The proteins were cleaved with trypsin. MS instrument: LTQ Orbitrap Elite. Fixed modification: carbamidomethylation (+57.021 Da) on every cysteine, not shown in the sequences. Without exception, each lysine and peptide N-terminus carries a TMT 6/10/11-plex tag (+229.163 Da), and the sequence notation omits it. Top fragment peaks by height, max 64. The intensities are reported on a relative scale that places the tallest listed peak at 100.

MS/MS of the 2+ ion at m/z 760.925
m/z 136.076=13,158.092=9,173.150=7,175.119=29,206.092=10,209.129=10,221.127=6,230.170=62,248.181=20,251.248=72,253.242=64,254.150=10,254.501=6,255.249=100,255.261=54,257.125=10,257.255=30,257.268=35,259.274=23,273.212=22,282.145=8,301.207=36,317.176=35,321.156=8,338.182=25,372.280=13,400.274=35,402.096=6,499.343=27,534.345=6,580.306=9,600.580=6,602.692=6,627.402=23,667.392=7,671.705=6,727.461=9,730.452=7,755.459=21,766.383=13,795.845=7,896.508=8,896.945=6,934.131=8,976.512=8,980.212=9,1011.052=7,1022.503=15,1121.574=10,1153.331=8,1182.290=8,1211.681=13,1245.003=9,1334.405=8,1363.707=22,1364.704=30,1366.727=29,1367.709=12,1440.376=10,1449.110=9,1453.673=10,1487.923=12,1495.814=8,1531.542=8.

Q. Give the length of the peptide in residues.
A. It has 10 residues.

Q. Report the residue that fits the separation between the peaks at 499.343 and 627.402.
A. Gap: 128.059 | Match: glutamine (Q) | Residue mass: 128.059

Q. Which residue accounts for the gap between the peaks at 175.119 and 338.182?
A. A residue mass of 163.063, that of tyrosine (Y), matches the observed gap of 163.063.

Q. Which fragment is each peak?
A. 175.119 (y1) | 338.182 (y2) | 580.306 (y4) | 766.383 (y5) | 1022.503 (y7) | 1121.574 (y8) | 301.207 (b1) | 400.274 (b2) | 499.343 (b3) | 627.402 (b4) | 755.459 (b5) | 158.092 (y1-NH3) | 321.156 (y2-NH3) | 273.212 (a1) | 372.280 (a2) | 727.461 (a5) | 136.076 (immonium Y) | 230.170 (intact tag)

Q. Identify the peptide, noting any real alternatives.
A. AVVQQWLEYR
How sure: 99%
Also possible: none

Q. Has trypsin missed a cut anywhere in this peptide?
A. No missed sites.